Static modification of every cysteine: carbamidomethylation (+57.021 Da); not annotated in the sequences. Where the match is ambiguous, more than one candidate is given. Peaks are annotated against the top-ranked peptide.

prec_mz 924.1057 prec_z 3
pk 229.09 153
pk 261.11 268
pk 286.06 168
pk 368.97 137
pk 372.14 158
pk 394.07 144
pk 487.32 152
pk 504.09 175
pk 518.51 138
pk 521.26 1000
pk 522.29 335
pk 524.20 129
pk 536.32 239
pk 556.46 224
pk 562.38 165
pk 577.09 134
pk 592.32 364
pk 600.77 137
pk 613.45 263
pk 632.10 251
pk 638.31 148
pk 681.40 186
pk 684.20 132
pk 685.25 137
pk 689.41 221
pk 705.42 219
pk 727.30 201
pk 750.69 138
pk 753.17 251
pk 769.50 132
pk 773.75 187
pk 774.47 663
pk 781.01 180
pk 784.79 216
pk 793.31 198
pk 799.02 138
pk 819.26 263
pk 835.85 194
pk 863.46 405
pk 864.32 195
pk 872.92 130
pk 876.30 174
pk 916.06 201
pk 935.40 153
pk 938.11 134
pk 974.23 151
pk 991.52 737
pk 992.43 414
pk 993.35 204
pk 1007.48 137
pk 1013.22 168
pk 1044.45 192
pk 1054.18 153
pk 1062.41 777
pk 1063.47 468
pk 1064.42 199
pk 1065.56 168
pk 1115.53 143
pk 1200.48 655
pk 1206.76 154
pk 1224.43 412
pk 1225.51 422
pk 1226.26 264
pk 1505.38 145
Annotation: 261.11 (y2 +NK), 521.26 (y4 +PY), 592.32 (y5 +A), 705.42 (y6 +L), 863.46 (y8 +GT), 991.52 (y10 +GA), 1062.41 (y11 +A), 773.75 (y16++), 876.30 (b8), 1007.48 (b9 +M), 1224.43 (b11 +GC), 522.29 (y4 isotope), 864.32 (y8 isotope), 992.43 (y10 isotope), 1063.47 (y11 isotope)
Candidate peptides:
1. KN(deam)GYLIEGMGCPGGCIAGAGTLAPYNK: probable, 90%
PTMs: deamidation on N2
Chemical formula: C119H188N32O38S3
Matched intensity: 38%
Cleavages seen: 10 of 26
Protein: 4Fe-4S binding domain protein (HMPREF0389_01130, D6GSP3)
Taxon: Filifactor alocis
Order taken from the database: K1-G8, G10-C11, P12-I16, G18-A19, G20-T21, P24-Y25, N26-K27

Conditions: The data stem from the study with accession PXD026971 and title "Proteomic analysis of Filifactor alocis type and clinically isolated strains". Source organism: Filifactor alocis. Recorded for this sample: material: cells; medium: fastidious anaerobe agar; time: 3 days; extract: tryptic digest (PreOmics iST). The peptides result from digestion with trypsin. Fragmentation: HCD; instrument: Orbitrap Fusion. Fragments were measured at unit resolution, so match them within 0.5 m/z.